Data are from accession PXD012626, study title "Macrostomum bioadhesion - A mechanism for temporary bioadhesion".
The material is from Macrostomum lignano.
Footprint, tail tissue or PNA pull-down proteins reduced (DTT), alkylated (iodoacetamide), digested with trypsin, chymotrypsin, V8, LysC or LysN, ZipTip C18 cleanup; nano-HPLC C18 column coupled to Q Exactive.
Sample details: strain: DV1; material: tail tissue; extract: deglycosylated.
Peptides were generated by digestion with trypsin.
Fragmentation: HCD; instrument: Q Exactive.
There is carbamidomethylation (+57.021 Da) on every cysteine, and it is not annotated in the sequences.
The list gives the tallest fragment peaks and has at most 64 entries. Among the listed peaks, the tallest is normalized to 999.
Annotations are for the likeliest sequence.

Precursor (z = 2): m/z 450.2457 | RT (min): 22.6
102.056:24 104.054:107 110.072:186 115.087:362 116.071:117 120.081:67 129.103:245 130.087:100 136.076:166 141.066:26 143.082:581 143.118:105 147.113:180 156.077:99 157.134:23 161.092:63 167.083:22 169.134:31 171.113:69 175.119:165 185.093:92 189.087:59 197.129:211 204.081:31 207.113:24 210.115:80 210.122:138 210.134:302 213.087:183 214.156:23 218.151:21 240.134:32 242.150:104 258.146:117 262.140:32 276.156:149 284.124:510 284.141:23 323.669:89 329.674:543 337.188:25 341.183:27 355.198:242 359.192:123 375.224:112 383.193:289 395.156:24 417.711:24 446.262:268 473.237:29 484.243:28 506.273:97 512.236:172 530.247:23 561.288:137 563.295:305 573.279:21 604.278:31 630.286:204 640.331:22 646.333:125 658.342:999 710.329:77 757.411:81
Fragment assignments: 147.113 [y1], 276.156 [y2], 375.224 [y3], 446.262 [y4], 561.288 [y5], 658.342 [y6], 329.674 [y6++], 757.411 [y7], 143.082 [b2], 242.150 [b3], 129.103 [y1-H2O], 130.087 [y1-NH3], 258.146 [y2-H2O], 640.331 [y6-H2O], 115.087 [a2], 214.156 [a3], 143.118 [AV-CO internal], 169.134 [VP-CO internal], 171.113 [AV internal], 185.093 [PD-CO internal], 197.129 [VP internal], 213.087 [PD internal], 284.124 [PDA internal], 383.193 [AVPD internal], 512.236 [PDAVE internal], 102.056 [imm. E]
First choice: AAVPDAVEK
Confidence: 99%
Mods: none | Molecular formula: C39H66N10O14 | Calculated mass: 898.4760 Da | Cleavages seen: 7 of 8 | Observed mass: 898.477 Da | Stretches of unproven order: none